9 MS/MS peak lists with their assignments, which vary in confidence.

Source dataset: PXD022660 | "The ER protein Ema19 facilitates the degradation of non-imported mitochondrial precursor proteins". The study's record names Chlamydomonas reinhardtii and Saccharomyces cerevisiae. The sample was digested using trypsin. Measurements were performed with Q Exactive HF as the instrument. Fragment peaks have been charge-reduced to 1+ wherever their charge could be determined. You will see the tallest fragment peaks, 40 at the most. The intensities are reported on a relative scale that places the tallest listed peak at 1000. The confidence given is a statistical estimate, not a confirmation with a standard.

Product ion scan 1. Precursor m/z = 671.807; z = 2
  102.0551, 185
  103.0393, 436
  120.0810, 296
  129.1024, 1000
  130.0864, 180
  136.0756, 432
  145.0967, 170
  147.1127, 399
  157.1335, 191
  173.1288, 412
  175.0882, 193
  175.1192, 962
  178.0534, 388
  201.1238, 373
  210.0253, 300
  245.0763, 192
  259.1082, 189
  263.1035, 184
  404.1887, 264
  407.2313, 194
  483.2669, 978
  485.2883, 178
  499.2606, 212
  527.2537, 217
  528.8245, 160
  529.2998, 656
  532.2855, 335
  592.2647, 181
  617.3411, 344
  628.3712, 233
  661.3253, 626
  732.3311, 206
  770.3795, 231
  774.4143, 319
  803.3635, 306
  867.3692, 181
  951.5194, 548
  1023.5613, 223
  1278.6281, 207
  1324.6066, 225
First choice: unidentified

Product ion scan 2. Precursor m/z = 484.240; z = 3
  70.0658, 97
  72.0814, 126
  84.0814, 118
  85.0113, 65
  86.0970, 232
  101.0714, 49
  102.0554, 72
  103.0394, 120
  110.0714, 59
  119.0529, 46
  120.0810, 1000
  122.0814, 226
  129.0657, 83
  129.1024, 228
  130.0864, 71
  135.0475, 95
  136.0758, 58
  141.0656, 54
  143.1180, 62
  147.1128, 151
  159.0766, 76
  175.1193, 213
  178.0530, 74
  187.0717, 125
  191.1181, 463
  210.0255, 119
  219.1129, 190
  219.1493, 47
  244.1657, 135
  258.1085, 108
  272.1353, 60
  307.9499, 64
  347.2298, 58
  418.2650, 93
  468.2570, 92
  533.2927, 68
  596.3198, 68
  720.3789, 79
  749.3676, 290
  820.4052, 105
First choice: no confident match

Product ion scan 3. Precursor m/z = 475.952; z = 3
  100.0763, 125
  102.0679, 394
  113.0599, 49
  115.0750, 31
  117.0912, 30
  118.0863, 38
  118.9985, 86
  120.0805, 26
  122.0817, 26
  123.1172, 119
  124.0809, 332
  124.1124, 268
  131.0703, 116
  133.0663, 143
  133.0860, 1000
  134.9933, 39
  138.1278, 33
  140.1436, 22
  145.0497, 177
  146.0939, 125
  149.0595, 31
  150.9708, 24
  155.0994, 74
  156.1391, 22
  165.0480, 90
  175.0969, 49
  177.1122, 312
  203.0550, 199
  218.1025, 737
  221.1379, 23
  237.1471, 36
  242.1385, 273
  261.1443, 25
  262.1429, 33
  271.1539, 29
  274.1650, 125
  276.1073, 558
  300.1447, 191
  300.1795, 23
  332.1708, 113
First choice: no peptide assigned

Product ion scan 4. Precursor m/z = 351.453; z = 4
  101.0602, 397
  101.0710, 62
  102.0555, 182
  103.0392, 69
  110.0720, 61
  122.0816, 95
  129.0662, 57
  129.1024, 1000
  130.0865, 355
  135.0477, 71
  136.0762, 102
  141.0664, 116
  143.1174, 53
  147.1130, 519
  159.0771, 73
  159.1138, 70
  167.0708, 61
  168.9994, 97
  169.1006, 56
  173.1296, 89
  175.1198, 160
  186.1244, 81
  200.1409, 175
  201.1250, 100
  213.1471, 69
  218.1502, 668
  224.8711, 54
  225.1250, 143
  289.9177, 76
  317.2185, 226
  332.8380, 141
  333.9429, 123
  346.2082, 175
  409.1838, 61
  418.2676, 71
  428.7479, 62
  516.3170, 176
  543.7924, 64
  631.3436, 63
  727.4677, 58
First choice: QQKAQFRAQGLK
How sure: 0.60
Explained peaks: 147.11 = y(1) | 317.22 = y(3) | 159.11 = y(3)^2 | 516.32 = y(5) | 543.79 = b(9)^2 | 129.10 = y(1)-H2O | 130.09 = y(1)-NH3 | 101.07 = a(1)

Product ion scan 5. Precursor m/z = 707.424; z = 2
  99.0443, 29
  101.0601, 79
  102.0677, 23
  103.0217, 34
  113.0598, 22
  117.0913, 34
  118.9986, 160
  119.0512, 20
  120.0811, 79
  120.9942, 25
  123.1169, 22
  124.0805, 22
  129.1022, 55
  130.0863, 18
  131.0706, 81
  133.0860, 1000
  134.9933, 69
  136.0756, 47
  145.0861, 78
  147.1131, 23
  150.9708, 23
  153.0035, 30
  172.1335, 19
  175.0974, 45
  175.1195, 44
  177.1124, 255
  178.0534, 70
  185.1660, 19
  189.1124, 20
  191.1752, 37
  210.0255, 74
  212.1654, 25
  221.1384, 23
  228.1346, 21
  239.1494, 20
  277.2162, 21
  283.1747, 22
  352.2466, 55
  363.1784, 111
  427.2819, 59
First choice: unassigned

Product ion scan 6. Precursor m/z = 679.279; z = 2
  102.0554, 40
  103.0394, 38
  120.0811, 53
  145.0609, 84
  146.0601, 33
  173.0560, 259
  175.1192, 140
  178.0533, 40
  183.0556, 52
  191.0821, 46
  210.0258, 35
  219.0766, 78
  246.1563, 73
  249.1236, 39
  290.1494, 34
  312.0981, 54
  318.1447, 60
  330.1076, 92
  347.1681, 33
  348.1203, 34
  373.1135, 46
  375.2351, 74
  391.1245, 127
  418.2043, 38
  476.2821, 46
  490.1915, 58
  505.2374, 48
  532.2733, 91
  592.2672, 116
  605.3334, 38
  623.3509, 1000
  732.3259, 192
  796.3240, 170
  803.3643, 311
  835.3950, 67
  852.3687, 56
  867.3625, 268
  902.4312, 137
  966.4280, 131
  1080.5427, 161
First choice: not identified

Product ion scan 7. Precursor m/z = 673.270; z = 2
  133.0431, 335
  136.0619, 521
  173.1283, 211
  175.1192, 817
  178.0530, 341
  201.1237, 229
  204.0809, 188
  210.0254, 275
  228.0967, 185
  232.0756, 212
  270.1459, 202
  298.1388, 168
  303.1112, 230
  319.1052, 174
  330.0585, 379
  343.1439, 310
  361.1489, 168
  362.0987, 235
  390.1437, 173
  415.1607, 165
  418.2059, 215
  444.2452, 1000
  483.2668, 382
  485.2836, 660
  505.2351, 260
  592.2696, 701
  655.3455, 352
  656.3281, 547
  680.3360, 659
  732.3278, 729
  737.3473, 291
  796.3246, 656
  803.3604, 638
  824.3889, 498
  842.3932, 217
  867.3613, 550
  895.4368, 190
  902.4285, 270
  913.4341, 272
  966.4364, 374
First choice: not identified

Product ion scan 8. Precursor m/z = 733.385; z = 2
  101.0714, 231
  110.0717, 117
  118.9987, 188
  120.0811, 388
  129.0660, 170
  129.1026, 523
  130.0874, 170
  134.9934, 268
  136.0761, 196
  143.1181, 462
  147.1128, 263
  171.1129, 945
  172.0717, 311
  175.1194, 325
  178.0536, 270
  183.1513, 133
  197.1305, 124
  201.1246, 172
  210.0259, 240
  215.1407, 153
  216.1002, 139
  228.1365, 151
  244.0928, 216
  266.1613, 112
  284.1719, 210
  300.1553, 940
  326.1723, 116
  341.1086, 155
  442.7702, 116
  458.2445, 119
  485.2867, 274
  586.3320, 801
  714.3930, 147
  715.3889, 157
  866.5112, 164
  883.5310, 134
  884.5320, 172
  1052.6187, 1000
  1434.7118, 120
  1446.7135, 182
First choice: unknown

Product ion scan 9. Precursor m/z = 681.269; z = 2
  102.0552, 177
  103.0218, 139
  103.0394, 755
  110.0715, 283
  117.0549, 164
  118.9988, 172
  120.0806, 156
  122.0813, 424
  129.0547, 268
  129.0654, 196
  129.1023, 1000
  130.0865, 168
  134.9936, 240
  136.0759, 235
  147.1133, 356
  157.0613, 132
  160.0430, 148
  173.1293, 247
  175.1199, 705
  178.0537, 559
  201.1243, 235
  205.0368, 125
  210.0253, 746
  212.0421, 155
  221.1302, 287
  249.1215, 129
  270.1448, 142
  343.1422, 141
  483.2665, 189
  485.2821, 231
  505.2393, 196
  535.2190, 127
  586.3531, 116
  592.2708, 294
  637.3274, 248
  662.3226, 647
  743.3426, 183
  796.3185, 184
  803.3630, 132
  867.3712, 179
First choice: not identified